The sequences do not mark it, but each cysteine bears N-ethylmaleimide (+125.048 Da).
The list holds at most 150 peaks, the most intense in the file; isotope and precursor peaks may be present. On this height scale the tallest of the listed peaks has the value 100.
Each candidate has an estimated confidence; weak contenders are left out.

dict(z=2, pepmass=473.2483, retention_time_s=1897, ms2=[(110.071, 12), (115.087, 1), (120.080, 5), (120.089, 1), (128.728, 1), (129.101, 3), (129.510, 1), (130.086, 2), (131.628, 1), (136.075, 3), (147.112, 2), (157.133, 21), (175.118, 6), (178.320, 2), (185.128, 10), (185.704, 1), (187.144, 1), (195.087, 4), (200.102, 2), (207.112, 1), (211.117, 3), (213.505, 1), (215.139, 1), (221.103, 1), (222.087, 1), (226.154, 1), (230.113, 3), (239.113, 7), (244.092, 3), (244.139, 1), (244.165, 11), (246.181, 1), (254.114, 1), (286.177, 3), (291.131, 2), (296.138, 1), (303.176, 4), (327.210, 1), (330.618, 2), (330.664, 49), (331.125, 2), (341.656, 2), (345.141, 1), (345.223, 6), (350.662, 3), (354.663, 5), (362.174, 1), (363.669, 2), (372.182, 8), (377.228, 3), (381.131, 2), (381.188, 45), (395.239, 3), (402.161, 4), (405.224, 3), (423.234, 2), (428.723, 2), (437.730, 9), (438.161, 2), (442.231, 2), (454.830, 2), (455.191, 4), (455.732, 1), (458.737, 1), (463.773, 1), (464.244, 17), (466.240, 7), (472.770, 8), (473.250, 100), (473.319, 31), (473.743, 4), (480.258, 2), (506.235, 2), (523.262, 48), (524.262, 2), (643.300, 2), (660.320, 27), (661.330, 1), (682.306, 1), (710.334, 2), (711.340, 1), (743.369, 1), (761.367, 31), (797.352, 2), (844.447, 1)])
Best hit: ALTHGYGAR (prob. 99%)
Elemental formula: C41H64N14O12; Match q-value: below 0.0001; Peptide ends: one end was not made by the enzyme; Order not shown by the fragments: G7-A8
Assignments: 110.071 is immonium H | 136.075 is immonium Y | 157.133 is a2 | 175.118 is y1 | 185.128 is b2 | 187.144 is internal-LT-CO | 195.087 is internal-HG | 211.117 is internal-TH-CO | 215.139 is internal-LT | 221.103 is internal-TH-H2O | 239.113 is internal-TH | 286.177 is b3 | 303.176 is y3 | 330.664 is y6^2 | 372.182 is y7-H2O^2 | 381.188 is y7^2 | 395.239 is a4 | 405.224 is b4-H2O | 423.234 is b4 | 428.723 is y8-H2O^2 | 437.730 is y8^2 | 464.244 is p-H2O^2 | 466.240 is y4 | 473.250 is p^2 | 480.258 is b5 | 506.235 is y5-NH3 | 523.262 is y5 | 524.262 is y5 M+1 | 643.300 is y6-NH3 | 660.320 is y6 | 761.367 is y7

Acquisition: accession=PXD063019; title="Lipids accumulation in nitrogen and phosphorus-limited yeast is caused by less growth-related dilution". Species in the dataset: Yarrowia lipolytica and Rhodotorula toruloides. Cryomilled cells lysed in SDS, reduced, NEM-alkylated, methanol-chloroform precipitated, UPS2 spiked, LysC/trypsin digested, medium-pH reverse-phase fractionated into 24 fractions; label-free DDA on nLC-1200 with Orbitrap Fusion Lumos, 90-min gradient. Sample details: strain: IFO0880; material: cells; method: label-free data-dependent acquisition, Orbitrap Fusion Lumos. For digestion, trypsin was used. The peptide ions were fragmented by HCD.